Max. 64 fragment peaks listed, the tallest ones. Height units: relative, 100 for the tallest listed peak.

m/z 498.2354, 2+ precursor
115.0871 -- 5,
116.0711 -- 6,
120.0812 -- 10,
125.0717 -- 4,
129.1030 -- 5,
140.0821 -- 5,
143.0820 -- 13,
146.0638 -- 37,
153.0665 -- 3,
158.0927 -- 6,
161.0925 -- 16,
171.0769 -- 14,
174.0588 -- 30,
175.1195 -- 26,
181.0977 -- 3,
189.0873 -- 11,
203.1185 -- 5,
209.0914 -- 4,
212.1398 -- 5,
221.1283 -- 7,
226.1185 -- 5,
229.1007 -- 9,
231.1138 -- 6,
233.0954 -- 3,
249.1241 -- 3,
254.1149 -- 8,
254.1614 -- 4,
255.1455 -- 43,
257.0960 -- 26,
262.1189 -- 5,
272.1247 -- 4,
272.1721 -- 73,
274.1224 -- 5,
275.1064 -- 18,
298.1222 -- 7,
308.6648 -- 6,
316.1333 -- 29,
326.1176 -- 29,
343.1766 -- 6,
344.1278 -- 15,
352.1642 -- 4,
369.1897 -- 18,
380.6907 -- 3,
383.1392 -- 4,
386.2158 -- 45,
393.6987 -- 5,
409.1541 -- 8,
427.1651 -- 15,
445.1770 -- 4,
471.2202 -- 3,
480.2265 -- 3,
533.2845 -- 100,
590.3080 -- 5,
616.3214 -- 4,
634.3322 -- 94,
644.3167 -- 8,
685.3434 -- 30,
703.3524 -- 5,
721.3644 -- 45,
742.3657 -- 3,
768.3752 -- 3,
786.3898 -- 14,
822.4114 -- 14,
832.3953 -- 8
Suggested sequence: [+42.0106]-MTSTFNPR
Confidence: 0.99
Other contenders: none in contention
Modified residues: acetylation on the N-terminus
Molecular formula: C42H66N12O14S
Theoretical neutral mass: 994.4542 Da
Error: +2.0 ppm
Intensity explained: 71%
Bonds covered: 7 of 7
Species: Homo sapiens
Labelled peaks:
y1 175.1195
y2 272.1721
y3 386.2158
y4 533.2845
y5 634.3322
y6 721.3644
y7 822.4114
b1 174.0588
b2 275.1064
y1-17 158.0927
y2-18 254.1614
y2-17 255.1455
y3-17 369.1897
y5-18 616.3214
y5-18(2+) 308.6648
y6-18 703.3524
b2-18 257.0960
b3-18 344.1278
b4-18 445.1770
a1 146.0638
internal-TS-28 161.0925
internal-TS-18 171.0769
internal-TS 189.0873
internal-TF-28 221.1283
internal-TF-18 231.1138
internal-TF 249.1241
internal-FN 262.1189
Imm-F 120.0812

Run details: Sample from Homo sapiens. For digestion, trypsin was used. Fragmented using HCD.